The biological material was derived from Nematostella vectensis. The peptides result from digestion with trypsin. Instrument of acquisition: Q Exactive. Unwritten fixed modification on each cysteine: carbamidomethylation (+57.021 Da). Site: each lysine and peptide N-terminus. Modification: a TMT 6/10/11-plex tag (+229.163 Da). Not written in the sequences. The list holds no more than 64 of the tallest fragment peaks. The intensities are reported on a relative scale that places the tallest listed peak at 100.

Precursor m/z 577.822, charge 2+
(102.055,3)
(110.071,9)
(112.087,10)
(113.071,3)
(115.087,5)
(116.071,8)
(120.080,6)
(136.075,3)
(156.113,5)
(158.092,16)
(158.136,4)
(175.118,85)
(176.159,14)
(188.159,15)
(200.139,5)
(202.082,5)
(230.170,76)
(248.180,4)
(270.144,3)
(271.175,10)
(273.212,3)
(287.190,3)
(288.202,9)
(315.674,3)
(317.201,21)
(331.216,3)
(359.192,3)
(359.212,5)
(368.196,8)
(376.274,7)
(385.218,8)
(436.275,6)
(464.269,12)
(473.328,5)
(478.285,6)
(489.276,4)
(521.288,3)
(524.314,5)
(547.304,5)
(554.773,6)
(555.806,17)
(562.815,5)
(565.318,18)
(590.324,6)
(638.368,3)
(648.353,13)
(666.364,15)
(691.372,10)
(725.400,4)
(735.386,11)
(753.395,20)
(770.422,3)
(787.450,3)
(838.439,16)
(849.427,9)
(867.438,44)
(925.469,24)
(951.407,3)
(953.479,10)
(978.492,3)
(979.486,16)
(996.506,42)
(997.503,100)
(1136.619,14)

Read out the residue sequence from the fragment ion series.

The precursor appears at m/z 577.822 with charge 2+; its neutral mass is 1153.629 Da.

y ions: C-terminus first, starting mass water plus a proton (19.018):
y1 175.118: +156.100 = R
y2 288.202: +113.084 = L/I
y4 489.276: +201.074 = a mass that would fit N + S
y5 590.324: +101.048 = T
y6 691.372: +101.048 = T
y7 838.439: +147.067 = F
Final y -> MH+: 316.20 = S with the terminal +229.16

The b ladder begins at 1.007 (a proton) and is read from the N-terminus:
b1 317.201: +316.194 = S with the terminal +229.16
b2 464.269: +147.068 = F
b3 565.318: +101.049 = T
b4 666.364: +101.046 = T
b5 753.395: +87.031 = S
b6 867.438: +114.043 = N
From the last b ion to the whole peptide (MH+, less water): 269.19 = a mass that would fit L/I + R

Peptide match SFTTSNIR; calc. mass 1153.629 Da. These steps cannot tell L from I.

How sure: near certain
Identified fragments: {"y(1) +R": 175.118, "y(2) +I": 288.202, "y(4) +SN": 489.276, "y(5) +T": 590.324, "y(6) +T": 691.372, "y(7) +F": 838.439, "b(1) +S": 317.201, "b(2) +F": 464.269, "b(3) +T": 565.318, "b(4) +T": 666.364, "b(5) +S": 753.395, "b(6) +N": 867.438, "y(1)-NH3": 158.092, "y(2)-NH3": 271.175, "y(3)-NH3": 385.218, "b(3)-H2O": 547.304, "b(4)-H2O": 648.353, "b(5)-H2O": 735.386, "b(6)-H2O": 849.427, "a(2)": 436.275, "a(4)": 638.368, "a(5)": 725.400, "int. SN": 202.082, "imm R-NH3": 112.087, "imm F": 120.080, "tag ion": 230.170}